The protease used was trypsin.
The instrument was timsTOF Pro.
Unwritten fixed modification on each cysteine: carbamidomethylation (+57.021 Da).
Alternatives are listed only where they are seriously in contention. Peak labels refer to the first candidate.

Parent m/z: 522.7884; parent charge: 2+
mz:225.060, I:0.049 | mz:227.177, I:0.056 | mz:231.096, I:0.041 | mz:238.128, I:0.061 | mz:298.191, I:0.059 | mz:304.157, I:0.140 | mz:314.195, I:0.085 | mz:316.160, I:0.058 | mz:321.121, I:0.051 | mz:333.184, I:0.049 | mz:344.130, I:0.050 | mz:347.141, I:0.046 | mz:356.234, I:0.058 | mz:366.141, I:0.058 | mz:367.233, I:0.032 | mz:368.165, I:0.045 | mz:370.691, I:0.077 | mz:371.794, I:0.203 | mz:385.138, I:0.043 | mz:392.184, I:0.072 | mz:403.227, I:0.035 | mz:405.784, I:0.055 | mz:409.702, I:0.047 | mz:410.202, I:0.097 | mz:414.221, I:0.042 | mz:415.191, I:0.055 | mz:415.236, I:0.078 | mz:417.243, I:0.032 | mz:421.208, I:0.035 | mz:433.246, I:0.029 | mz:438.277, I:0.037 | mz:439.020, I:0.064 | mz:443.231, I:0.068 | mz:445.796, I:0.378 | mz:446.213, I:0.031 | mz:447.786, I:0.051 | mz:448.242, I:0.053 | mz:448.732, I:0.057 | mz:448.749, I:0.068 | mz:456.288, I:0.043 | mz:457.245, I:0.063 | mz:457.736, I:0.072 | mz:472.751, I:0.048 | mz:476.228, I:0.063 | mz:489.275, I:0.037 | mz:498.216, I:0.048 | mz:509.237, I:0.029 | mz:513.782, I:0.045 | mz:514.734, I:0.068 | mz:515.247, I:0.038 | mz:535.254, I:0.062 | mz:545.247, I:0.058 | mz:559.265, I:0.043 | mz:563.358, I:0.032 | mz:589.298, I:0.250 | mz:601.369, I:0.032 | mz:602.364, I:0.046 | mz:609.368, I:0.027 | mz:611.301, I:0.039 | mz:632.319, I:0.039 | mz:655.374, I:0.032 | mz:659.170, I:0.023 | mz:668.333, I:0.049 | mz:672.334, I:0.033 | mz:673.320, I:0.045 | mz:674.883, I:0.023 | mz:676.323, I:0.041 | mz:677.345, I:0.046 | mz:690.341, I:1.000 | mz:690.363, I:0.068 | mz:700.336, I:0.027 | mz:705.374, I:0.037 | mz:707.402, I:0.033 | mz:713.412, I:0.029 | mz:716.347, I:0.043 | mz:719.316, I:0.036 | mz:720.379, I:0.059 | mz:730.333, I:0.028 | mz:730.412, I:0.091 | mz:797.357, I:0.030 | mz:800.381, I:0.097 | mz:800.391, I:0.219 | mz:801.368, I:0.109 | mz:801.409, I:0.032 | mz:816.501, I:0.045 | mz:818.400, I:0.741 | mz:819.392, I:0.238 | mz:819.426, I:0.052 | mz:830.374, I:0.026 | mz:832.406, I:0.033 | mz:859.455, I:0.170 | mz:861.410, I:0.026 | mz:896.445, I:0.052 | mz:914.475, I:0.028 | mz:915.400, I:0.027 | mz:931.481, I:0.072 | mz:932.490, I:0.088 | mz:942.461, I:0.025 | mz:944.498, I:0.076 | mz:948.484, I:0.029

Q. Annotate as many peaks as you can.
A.
| m/z | ion |
|---|---|
| 304.16 | y2 +ER |
| 417.24 | y3 +I |
| 589.30 | y5 +GD |
| 690.34 | y6 +T |
| 818.40 | y7 +Q |
| 409.70 | y7 2+ |
| 931.48 | y8 +L |
| 227.18 | b2 +IL |
| 456.29 | b4 +QT |
| 515.25 | y4-NH3 |
| 672.33 | y6-H2O |
| 673.32 | y6-NH3 |
| 800.39 | y7-H2O |
| 801.37 | y7-NH3 |
| 914.48 | y8-NH3 |
| 457.25 | y8-H2O 2+ |
| 457.74 | y8-NH3 2+ |
| 438.28 | b4-H2O |
| 611.30 | b6-NH3 |
| 513.78 | p-H2O 2+ |

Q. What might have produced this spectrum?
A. ILQTGDIER
Assignment confidence: 99%
Probable second peptide in the scan: SVEEVVANAK (2+, m/z 523.28): y4 403.23, y6 601.37, y7 730.41, y8 859.46